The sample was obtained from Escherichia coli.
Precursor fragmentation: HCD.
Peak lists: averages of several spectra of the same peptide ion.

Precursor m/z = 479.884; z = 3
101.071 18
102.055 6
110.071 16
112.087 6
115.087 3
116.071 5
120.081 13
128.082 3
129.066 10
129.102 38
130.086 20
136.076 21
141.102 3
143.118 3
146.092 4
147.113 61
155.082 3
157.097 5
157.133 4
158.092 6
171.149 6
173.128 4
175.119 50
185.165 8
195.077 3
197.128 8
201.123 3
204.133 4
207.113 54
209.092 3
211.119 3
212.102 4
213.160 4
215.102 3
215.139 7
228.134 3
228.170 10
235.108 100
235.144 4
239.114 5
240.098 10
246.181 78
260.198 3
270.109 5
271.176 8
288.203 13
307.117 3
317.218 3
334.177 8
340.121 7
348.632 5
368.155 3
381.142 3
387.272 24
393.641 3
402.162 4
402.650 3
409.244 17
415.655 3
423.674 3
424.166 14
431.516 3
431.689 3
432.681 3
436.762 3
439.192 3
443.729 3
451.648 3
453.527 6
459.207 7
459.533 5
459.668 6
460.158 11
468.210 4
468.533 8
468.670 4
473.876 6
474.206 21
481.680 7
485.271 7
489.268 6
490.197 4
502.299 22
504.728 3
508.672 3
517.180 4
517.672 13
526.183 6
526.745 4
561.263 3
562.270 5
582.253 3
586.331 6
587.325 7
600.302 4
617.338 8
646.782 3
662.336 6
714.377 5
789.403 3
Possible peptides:
- QQEATQPDDVIR, carrying a potassium ion in place of a proton (+37.956 Da) at an undetermined site [0.99]
Protein: Uncharacterized protein YncE (yncE, P76116)
Taxon: Escherichia coli
Matched peaks:
101.071	a1
112.087	imm. R-NH3
158.092	y1-NH3
175.119	y1
239.114	b2-H2O
240.098	b2-NH3
271.176	y2-NH3
288.203	y2
387.272	y3
473.876	precursor-H2O^3
474.206	precursor-NH3^3
485.271	y4-NH3
502.299	y4
582.253	y10-H2O^2
600.302	y5-NH3
646.782	y11-NH3^2
714.377	y6